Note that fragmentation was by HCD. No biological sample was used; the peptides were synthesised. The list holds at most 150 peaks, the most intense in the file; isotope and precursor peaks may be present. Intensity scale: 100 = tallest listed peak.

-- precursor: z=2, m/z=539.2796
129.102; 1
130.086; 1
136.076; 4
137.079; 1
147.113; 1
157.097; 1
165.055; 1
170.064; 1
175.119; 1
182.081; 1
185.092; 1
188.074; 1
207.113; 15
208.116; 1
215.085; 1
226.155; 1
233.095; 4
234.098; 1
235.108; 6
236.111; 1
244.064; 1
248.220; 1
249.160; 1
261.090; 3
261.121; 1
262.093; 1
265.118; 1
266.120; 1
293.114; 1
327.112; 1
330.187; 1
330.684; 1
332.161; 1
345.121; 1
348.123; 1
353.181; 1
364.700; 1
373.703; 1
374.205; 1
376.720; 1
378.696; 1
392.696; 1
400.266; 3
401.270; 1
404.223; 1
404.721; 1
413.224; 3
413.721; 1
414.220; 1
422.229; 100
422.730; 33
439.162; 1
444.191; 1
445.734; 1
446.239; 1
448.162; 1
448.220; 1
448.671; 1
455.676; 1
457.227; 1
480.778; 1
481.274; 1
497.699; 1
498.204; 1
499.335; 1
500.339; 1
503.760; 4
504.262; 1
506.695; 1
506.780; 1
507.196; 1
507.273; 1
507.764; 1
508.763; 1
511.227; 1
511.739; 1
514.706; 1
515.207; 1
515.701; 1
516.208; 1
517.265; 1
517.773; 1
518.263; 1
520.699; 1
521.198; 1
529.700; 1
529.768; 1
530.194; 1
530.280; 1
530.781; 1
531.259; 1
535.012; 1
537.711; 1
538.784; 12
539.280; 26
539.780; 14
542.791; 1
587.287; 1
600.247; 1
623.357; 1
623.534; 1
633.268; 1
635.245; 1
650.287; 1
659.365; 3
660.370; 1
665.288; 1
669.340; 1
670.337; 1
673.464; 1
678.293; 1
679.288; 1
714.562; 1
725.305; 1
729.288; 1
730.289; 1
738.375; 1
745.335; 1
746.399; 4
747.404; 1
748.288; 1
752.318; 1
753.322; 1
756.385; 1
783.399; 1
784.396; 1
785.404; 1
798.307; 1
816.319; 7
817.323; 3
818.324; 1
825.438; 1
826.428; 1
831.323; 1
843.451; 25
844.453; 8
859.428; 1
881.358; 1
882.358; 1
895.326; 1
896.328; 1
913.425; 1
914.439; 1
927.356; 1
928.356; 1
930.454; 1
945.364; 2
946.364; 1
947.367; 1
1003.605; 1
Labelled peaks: Imm-Y 136.076, Imm-Y isotope 137.079, internal PS-CO 157.097, y1 175.119, internal PS 185.092, a2 207.113, a2 isotope 208.116, internal PK 226.155, b2 235.108, b2 isotope 236.111, internal PSC[+57.0215]-H2O 327.112, y5²⁺ 330.187, b3 332.161, internal PSC[+57.0215] 345.121, y6-H2O²⁺ 364.700, y6²⁺ 373.703, y6²⁺ isotope 374.205, y3 400.266, y3 isotope 401.270, y7-H2O²⁺ 413.224, y7²⁺ 422.229, y7²⁺ isotope 422.730, internal PSC[+57.0215]V 444.191, y4 499.335, y4 isotope 500.339, y8²⁺ 503.760, y8²⁺ isotope 504.262, p²⁺ 539.280, p²⁺ isotope 539.780, y5 659.365, y5 isotope 660.370, internal PSC[+57.0215]VPK 669.340, b6 678.293, y6 746.399, y6 isotope 747.404, y7-H2O 825.438, y7-NH3 826.428, y7 843.451, y7 isotope 844.453
Hits:
1. AYPSC[+57.0215]VPKR (near certain, 99%)
Share of listed intensity explained: 81%